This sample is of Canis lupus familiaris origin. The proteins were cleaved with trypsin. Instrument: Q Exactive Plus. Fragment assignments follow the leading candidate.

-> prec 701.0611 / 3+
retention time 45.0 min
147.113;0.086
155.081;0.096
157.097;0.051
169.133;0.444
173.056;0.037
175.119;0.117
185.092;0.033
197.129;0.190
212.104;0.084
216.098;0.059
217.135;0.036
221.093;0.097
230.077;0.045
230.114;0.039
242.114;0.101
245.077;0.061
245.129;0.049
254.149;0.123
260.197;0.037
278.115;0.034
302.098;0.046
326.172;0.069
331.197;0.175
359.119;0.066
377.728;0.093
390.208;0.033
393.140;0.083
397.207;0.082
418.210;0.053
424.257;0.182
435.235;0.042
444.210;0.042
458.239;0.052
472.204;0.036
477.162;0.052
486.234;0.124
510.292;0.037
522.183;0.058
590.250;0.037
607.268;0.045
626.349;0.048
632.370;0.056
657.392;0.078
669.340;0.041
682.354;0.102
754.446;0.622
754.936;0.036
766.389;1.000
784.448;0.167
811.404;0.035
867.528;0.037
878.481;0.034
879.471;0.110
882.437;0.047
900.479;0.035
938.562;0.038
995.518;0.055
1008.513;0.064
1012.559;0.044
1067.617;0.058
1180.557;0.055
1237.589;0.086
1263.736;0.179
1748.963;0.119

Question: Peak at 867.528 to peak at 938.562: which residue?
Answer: The peaks are 71.034 apart, matching alanine (A) with residue mass 71.037.

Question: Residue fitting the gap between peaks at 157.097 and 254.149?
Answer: The residue mass of proline (P) is 97.053, which matches the gap of 97.052.

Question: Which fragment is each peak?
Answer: 147.11: y1 +K | 331.20: y3 +PS | 657.39: y6 +PTK | 754.45: y7 +P | 377.73: y7++ | 867.53: y8 +L | 938.56: y9 +A | 1067.62: y10 +E | 1263.74: y12 +PV | 632.37: y12++ | 1748.96: y17 | 157.10: b2 +GV | 254.15: b3 +P | 242.11: int PGS | 326.17: int PVE | 397.21: int PVEA | 424.26: int PPTK | 486.23: int PGSPF | 510.29: int PVEAL

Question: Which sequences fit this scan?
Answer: GVPVPGSPFPVEALPPTKPSK [very strong]